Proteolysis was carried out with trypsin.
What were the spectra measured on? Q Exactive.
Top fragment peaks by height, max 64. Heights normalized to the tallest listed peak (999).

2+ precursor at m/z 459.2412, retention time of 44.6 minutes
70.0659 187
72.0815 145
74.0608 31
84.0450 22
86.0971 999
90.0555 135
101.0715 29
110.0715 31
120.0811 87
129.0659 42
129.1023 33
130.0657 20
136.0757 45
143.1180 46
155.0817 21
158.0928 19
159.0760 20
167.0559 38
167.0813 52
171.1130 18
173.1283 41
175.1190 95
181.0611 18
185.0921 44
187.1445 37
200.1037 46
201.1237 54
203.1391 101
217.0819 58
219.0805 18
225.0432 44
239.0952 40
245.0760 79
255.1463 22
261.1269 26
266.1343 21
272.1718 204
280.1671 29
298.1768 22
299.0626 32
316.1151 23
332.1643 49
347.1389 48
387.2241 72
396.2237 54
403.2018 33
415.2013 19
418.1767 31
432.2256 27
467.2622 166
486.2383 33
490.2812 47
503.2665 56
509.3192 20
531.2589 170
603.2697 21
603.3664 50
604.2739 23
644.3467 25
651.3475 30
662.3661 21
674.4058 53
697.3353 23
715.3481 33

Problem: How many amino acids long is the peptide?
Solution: The peptide is 10 residues long.

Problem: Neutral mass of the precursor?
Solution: From (m/z − 1.00728) × 2 we get 916.468 Da.

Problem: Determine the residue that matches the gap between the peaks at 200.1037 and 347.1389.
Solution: A gap of 147.0352 fits methionine (M) with oxidation, residue mass 147.0354.

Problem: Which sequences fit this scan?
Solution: GAAM(ox)LAPSLA
Probability: 99%

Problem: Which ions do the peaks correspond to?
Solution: 90.0555: y1 +A | 203.1391: y2 +L | 387.2241: y4 +PS | 129.0659: b2 +GA | 200.1037: b3 +A | 347.1389: b4 +M(ox) | 531.2589: b6 +LA | 715.3481: b8 +PS | 396.2237: b5-CH4SO | 467.2622: b6-CH4SO | 651.3475: b8-CH4SO | 697.3353: b8-H2O | 101.0715: a2 | 503.2665: a6 | 167.0813: int. PS-H2O | 173.1283: int. SL-CO | 185.0921: int. PS | 201.1237: int. SL | 219.0805: int. AM(ox) | 261.1269: int. M(ox)L | 280.1671: int. PSL-H2O | 298.1768: int. PSL | 332.1643: int. AM(ox)L | 403.2018: int. AAM(ox)L | 70.0659: immonium P | 86.0971: immonium L/I

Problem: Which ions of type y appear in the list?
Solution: y1, y2 and y4.

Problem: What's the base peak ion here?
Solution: The signal at m/z 86.0971 corresponds to immonium L/I, namely the immonium ion of leucine or isoleucine.

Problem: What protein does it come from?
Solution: Arginine biosynthesis bifunctional protein ArgJ (argJ, Q0RFA7), residues 172 to 181.